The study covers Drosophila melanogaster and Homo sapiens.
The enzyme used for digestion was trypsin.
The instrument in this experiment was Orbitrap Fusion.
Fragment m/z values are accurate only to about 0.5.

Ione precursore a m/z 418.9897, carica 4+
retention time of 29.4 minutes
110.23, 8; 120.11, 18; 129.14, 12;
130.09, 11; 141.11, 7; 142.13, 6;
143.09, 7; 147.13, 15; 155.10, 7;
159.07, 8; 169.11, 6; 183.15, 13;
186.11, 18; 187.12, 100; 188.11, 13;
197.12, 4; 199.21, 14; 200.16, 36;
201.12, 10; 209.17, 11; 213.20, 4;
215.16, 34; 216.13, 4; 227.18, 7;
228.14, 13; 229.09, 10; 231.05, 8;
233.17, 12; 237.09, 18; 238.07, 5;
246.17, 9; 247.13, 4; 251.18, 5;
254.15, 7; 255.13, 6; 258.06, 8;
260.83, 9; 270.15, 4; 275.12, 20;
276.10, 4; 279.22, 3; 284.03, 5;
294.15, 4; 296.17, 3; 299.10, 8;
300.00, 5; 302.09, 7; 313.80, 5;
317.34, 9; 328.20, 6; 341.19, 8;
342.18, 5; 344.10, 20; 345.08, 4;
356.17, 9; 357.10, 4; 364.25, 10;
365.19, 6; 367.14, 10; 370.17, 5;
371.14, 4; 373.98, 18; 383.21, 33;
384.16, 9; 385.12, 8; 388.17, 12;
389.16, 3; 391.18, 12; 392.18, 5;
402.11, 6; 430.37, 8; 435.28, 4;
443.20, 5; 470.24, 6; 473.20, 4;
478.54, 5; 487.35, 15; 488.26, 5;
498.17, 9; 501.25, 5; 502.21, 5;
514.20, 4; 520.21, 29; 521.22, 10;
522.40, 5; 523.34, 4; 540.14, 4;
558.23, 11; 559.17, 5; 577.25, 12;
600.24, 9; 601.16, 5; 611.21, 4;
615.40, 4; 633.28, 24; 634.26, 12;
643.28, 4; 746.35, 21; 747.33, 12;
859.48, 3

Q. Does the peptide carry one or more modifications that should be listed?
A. None to report.

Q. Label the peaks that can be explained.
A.
y1-H2O: 129.14
y1: 147.13
a2: 187.12
b2: 215.16
y2-H2O: 228.14
y2: 246.17
y4^2: 260.83
y5^2: 317.34
b3: 328.20
y6^2: 373.98
y3: 383.21
y3 M+1: 384.16
b4: 443.20
y8^2: 487.35
y4: 520.21
y4 M+1: 521.22
b5 or y10^2: 558.23
b11^2: 577.25
y5: 633.28
y5 M+1: 634.26
y6: 746.35
y6 M+1: 747.33
y7: 859.48

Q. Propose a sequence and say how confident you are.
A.
  TILDDAANLLIHHVK - 0.99

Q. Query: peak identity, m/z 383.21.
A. m/z 383.21 is identified as y3, representing the last 3 residues (HVK), charge 1+.

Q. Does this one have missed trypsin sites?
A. There are none.